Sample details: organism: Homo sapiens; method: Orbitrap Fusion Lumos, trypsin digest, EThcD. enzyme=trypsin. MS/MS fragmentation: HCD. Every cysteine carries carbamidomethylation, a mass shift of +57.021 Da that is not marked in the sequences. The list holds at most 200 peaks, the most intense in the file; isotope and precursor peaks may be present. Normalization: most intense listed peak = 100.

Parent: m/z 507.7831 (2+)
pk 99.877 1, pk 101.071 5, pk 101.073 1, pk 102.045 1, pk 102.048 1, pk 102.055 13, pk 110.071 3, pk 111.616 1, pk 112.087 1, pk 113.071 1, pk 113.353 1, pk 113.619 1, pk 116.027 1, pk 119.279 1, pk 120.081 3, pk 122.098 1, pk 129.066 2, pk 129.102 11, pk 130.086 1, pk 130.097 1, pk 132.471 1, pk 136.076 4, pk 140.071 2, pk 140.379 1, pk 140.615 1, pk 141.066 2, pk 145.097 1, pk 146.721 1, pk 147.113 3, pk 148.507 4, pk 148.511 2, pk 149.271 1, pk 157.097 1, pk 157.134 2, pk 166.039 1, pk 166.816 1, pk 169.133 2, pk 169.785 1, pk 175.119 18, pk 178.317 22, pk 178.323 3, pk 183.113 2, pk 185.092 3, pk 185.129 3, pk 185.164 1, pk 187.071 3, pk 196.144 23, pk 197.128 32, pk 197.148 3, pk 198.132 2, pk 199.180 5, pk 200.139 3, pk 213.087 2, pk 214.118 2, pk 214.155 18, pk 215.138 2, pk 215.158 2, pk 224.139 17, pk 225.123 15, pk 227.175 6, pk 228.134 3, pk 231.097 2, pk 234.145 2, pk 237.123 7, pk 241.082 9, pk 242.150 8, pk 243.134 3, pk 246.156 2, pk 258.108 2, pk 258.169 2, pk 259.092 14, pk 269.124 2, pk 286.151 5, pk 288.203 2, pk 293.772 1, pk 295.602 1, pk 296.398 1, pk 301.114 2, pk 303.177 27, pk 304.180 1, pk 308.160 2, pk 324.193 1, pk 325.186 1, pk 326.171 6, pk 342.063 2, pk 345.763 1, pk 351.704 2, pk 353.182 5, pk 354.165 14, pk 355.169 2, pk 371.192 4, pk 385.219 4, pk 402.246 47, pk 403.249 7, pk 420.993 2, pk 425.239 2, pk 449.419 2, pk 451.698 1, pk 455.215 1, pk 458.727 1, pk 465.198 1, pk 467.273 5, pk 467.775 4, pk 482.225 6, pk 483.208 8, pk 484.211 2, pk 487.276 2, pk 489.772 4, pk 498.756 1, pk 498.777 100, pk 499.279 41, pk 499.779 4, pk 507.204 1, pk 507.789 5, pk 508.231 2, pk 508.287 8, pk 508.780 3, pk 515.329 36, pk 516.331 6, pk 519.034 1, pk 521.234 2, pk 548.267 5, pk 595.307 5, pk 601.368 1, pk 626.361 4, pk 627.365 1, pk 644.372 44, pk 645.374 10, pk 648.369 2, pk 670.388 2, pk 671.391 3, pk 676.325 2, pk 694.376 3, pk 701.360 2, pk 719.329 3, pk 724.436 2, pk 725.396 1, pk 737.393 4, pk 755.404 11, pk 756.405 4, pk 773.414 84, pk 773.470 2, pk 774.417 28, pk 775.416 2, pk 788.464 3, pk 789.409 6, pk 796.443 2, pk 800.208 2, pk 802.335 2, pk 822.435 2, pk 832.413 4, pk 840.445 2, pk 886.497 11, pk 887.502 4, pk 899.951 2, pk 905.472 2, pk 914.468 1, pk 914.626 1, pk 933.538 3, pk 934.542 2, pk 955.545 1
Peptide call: QLEEIVQR
Estimated probability: 0.99
Also possible: -
Mods: none; Precursor error: +1.1 ppm; Intensity explained: 67%; Bond coverage: 7 of 7; Neutral mass: 1013.552 Da; Order taken from the database: none
Explained peaks: 101.071 [a1] | 102.055 [imm(E)] | 112.087 [imm(R-NH3)] | 175.119 [y1] | 200.139 [internal VQ-CO] | 214.155 [a2] | 215.138 [internal LE-CO] | 215.158 [a2 M+1] | 224.139 [b2-H2O] | 225.123 [b2-NH3] | 228.134 [internal VQ] | 231.097 [internal EE-CO] | 241.082 [internal EE-H2O] | 242.150 [b2] | 243.134 [internal LE] | 258.169 [y4++] | 259.092 [internal EE] | 286.151 [y2-NH3] | 303.177 [y2] | 304.180 [y2 M+1] | 353.182 [b3-H2O] | 354.165 [b3-NH3] | 355.169 [b3-NH3 M+1] | 371.192 [b3] | 385.219 [y3-NH3] | 402.246 [y3] | 403.249 [y3 M+1] | 482.225 [b4-H2O] | 483.208 [b4-NH3] | 484.211 [b4-NH3 M+1] | 498.777 [p-H2O++] | 499.279 [p-H2O++ M+1] | 499.779 [p-H2O++ M+2] | 515.329 [y4] | 516.331 [y4 M+1] | 595.307 [b5-H2O] | 626.361 [y5-H2O] | 627.365 [y5-H2O M+1] | 644.372 [y5] | 645.374 [y5 M+1] | 694.376 [b6-H2O] | 755.404 [y6-H2O] | 756.405 [y6-H2O M+1] | 773.414 [y6] | 774.417 [y6 M+1] | 775.416 [y6 M+2] | 822.435 [b7-H2O] | 840.445 [b7] | 886.497 [y7] | 887.502 [y7 M+1]